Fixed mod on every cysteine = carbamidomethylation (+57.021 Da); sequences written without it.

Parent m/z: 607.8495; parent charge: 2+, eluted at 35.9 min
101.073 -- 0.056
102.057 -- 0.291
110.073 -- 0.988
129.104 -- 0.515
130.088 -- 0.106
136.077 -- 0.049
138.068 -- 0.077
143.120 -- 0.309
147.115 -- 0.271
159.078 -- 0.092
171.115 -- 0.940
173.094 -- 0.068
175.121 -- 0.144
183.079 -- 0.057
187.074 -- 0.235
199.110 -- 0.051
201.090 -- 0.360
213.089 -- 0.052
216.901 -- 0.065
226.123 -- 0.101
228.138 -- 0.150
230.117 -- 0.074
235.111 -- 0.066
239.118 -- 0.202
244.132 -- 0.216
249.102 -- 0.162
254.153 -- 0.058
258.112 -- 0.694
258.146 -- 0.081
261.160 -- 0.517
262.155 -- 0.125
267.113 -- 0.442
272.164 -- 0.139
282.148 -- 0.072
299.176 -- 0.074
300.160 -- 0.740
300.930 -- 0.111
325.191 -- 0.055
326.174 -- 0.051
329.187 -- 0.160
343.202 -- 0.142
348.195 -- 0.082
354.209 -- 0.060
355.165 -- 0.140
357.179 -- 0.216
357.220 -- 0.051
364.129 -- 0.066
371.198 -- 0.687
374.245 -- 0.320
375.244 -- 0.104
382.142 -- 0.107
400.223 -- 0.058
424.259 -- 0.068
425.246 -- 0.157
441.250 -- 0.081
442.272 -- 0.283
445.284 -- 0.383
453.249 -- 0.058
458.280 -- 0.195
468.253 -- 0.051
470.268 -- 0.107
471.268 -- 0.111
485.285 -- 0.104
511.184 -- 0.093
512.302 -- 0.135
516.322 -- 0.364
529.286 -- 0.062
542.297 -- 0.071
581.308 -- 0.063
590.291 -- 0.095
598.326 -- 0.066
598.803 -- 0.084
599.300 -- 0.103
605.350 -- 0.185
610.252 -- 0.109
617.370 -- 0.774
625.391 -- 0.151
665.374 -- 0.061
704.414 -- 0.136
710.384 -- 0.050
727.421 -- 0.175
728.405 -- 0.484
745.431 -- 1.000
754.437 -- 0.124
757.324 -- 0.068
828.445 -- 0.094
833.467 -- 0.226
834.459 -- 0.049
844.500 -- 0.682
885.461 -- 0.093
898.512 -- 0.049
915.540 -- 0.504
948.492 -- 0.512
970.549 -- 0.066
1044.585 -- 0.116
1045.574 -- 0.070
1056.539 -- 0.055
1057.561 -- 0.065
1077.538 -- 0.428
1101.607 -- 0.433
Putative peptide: LGEAVQTAALNK
How sure: 99%
Also possible: none found
Chemical formula: C52H91N15O18; Calculated mass: 1213.6667 Da; Share of listed intensity explained: 64%; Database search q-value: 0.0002; Protein: DNA-binding protein Spo0J-like (noc, A0A1D2JYU8); Protein positions: 170-181; Stretches of unproven order: none
Fragment annotation: 101.073 = immonium Q, 102.057 = immonium E, 129.104 = y1-H2O, 130.088 = y1-NH3, 143.120 = a2, 147.115 = y1, 159.078 = int GE-CO, 171.115 = b2, 173.094 = int TA, 183.079 = int EA-H2O, 187.074 = int GE, 201.090 = int EA, 228.138 = int VQ, 230.117 = int QT, 244.132 = y2-NH3, 258.112 = int GEA, 261.160 = y2, 272.164 = a3, 282.148 = b3-H2O, 299.176 = int AVQ, 300.160 = b3, 329.187 = int VQT, 343.202 = a4, 357.179 = int GEAV, 357.220 = y3-NH3, 371.198 = b4, 374.245 = y3, 400.223 = int AVQT, 442.272 = a5, 445.284 = y4, 470.268 = b5, 516.322 = y5, 542.297 = y11-H2O 2+, 598.326 = b6, 617.370 = y6, 727.421 = y7-H2O, 728.405 = y7-NH3, 745.431 = y7, 844.500 = y8, 898.512 = y9-NH3, 915.540 = y9, 1044.585 = y10, 1101.607 = y11
Another precursor seems to contribute: HEDEVFPVSR (2+), giving 175.121 = y1, 262.155 = y2, 267.113 = b2, 382.142 = b3, 458.280 = y4, 511.184 = b4, 605.350 = y5, 610.252 = b5, 757.324 = b6, 833.467 = y7, 948.492 = y8, 1077.538 = y9

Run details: Sample details: material: bacterial cells; medium: meat simulation medium; time: exponential growth phase. The protease here was trypsin. Instrument: Q Exactive HF-X (fragmentation by HCD).